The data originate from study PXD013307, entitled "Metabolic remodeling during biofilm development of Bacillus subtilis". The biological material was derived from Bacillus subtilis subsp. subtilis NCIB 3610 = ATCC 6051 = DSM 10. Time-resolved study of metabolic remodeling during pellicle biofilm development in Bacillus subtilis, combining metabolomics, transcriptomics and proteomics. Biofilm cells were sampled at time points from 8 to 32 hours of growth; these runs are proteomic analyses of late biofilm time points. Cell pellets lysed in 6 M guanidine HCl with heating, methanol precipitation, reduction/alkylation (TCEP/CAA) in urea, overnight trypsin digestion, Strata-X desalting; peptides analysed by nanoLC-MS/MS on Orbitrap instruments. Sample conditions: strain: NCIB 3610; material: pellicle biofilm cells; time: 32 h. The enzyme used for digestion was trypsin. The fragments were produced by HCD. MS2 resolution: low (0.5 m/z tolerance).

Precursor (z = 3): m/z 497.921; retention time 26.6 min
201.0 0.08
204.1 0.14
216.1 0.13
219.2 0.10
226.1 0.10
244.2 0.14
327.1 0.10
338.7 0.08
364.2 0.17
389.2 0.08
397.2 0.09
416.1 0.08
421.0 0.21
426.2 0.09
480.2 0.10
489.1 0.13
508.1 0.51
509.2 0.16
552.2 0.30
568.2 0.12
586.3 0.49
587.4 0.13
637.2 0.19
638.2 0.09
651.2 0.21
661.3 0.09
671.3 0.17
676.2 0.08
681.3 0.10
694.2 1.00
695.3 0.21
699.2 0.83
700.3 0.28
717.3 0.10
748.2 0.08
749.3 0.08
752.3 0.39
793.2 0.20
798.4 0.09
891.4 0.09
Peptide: KGETLGIVGESGC[Carbamidomethyl]GK (0.50); else KGETLGLVGESGC[Carbamidomethyl]GK (0.50)
These differ only by I and L, which have the same mass.
Assignments, assuming the first:
y2: 204.1
y7-H2O^2: 338.7
y3: 364.2
y8^2: 397.2
b4: 416.1
y4: 421.0
y5: 508.1
y5 isotope: 509.2
b6-H2O: 568.2
b6: 586.3
b6 isotope: 587.4
y6: 637.2
y6 isotope: 638.2
y7-H2O: 676.2
b7-H2O: 681.3
y7: 694.2
y7 isotope: 695.3
b7: 699.2
b7 isotope: 700.3
y8: 793.2
b8: 798.4